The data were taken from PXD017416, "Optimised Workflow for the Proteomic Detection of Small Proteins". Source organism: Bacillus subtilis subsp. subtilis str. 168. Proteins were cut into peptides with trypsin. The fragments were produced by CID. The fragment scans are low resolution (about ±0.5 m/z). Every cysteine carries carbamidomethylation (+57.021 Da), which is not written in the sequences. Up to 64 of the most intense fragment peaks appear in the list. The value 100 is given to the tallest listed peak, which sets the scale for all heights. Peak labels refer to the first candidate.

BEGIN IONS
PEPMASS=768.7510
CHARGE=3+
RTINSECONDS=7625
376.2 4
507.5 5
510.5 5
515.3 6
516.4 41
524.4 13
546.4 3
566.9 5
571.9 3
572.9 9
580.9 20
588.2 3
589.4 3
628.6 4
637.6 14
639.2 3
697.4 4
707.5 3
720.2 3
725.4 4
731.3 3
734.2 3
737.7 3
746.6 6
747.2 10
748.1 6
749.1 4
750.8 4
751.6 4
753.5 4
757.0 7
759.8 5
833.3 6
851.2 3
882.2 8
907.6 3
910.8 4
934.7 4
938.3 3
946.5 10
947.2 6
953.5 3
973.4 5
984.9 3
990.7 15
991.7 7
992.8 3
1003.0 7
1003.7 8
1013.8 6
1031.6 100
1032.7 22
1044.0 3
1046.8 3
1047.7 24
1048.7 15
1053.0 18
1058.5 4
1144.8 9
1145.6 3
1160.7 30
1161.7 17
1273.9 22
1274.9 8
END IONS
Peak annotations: [(934.7, "y8"), (1031.6, "y9"), (516.4, "y9^2"), (1144.8, "y10"), (572.9, "y10^2"), (707.5, "y12^2"), (882.2, "y15^2"), (946.5, "y16^2"), (1053.0, "y18^2"), (1047.7, "b9"), (1160.7, "b10"), (580.9, "b10^2"), (1273.9, "b11"), (637.6, "b11^2"), (524.4, "b5-H2O or b9^2"), (1032.7, "y9 13C"), (1048.7, "b9 13C"), (1161.7, "b10 13C"), (1274.9, "b11 13C")]
Best match: VTVIEYADRILPTEDLEISK (confidence 99%)
PTMs: none | Elemental formula: C103H170N24O35 | Precursor error: +2.2 ppm | Share of listed intensity explained: 65% | Backbone bonds with an ion: 8 of 19 | Source protein: Dihydrolipoyl dehydrogenase (bfmBC, P54533) | Location: 207-226 | Species: Bacillus subtilis | Precursor neutral mass: 2303.231 Da | Order not shown by the fragments: V1-T2, V3-I4, Y6-D8, T13-K20